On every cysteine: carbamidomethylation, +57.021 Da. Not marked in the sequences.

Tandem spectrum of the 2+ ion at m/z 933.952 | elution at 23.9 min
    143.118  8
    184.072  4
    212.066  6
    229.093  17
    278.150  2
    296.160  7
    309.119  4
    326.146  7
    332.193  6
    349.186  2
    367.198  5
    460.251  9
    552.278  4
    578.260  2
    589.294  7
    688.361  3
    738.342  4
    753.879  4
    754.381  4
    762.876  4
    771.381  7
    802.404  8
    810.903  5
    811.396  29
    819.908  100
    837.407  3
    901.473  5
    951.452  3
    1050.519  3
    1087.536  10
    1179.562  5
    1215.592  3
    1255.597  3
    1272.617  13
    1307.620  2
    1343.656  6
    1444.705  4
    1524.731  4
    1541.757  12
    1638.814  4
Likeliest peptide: NNPPTAGQGEVNVEQK[Methyl]GN [0.85]
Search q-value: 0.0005
Neutral mass: 1865.889 Da
Annotated peaks:
m/z 332.193: y3
m/z 460.251: y4
m/z 589.294: y5
m/z 688.361: y6
m/z 802.404: y7
m/z 901.473: y8
m/z 1087.536: y10
m/z 1215.592: y11
m/z 1272.617: y12
m/z 1343.656: y13
m/z 1444.705: y14
m/z 1541.757: y15
m/z 771.381: y15(2+)
m/z 1638.814: y16
m/z 819.908: y16(2+)
m/z 229.093: b2
m/z 326.146: b3
m/z 1255.597: y12-17
m/z 1524.731: y15-17
m/z 810.903: y16-18(2+)
m/z 811.396: y16-17(2+)
m/z 212.066: b2-17
m/z 309.119: b3-17
m/z 578.260: b6-17
m/z 278.150: internal PPT-18
m/z 296.160: internal PPT
m/z 367.198: internal PPTA
m/z 552.278: internal PPTAGQ

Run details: The sample: organism: Metallosphaera javensis; material: whole cells; treatment: none (host monoculture). The proteins had been digested by trypsin. Mass spectrometer: Orbitrap Exploris 480. Fragmentation method: HCD.